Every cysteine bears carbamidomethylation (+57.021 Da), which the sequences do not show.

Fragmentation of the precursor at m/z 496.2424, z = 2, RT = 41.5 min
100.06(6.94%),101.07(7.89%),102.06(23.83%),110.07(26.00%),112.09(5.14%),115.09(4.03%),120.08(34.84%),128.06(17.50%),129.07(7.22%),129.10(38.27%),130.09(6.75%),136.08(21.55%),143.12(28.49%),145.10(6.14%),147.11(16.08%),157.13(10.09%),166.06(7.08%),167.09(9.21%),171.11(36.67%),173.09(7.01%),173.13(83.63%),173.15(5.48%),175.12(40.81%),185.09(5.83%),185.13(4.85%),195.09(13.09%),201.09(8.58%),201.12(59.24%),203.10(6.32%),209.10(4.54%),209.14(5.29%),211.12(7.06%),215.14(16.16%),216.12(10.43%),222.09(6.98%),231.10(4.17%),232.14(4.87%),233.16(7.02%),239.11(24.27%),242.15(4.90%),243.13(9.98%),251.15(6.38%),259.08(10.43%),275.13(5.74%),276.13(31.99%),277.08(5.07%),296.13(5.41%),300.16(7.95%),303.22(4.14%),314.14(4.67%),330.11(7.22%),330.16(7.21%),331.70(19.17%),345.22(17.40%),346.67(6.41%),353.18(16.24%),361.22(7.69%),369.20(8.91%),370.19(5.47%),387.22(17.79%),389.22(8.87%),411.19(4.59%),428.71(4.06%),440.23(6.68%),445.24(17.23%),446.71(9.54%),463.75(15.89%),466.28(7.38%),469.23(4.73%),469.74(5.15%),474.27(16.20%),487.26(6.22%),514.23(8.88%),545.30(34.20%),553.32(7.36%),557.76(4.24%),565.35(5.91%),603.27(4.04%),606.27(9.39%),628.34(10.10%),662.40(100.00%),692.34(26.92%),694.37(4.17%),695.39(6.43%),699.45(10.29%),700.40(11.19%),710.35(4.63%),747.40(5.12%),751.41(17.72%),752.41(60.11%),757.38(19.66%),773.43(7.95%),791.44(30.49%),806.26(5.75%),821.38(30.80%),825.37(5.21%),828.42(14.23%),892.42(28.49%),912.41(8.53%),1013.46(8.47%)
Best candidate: VAEM(+15.99)AEGIR (strong, 90%)
PTMs: oxidation on M4 | Chemical formula: C40H70N12O15S | Calculated monoisotopic mass: 990.4804 Da | Backbone bonds with an ion: 7 of 8 | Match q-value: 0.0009
Interpreted peaks:
mz,ion
175.12,y1 +R
345.22,y3 +GI
474.27,y4 +E
545.30,y5 +A
692.34,y6 +M(+15.99)
346.67,y6++
821.38,y7 +E
411.19,y7++
892.42,y8 +A
446.71,y8++
171.11,b2 +VA
300.16,b3 +E
628.34,y6-CH4SO
757.38,y7-CH4SO
828.42,y8-CH4SO
143.12,a2
102.06,immonium E
112.09,immonium R-NH3

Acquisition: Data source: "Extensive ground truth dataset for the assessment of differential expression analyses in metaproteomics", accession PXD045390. The proteins had been digested by trypsin. MS instrument: Orbitrap Exploris 480 | fragmentation: HCD.